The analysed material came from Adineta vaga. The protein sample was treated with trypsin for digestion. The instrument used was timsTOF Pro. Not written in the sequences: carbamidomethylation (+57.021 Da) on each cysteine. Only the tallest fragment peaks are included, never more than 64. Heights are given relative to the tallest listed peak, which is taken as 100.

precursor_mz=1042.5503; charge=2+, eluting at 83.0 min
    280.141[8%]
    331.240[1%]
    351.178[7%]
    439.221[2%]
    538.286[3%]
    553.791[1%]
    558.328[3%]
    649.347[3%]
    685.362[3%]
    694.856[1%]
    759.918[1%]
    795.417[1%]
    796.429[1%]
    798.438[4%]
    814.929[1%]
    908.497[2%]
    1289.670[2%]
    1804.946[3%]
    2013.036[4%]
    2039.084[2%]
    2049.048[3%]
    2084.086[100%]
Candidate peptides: {"AHAAPVTFLYNTLFVYEK": "near certain, 99%"}
Calculated mass: 2083.0779 Da
Matched intensity: 92%
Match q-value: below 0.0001
Precursor neutral mass: 2083.086 Da
What each peak is:
    280.141[8%] (b3)
    331.240[1%] (unknown)
    351.178[7%] (b4)
    439.221[2%] (y3)
    538.286[3%] (y4)
    553.791[1%] (unknown)
    558.328[3%] (int. PVTFL)
    649.347[3%] (unknown)
    685.362[3%] (y5)
    694.856[1%] (unknown)
    759.918[1%] (unknown)
    795.417[1%] (b8)
    796.429[1%] (unknown)
    798.438[4%] (y6)
    814.929[1%] (b15-NH3^2)
    908.497[2%] (b9)
    1289.670[2%] (y10)
    1804.946[3%] (y15)
    2013.036[4%] (y17)
    2039.084[2%] (unknown)
    2049.048[3%] (unknown)
    2084.086[100%] (precursor)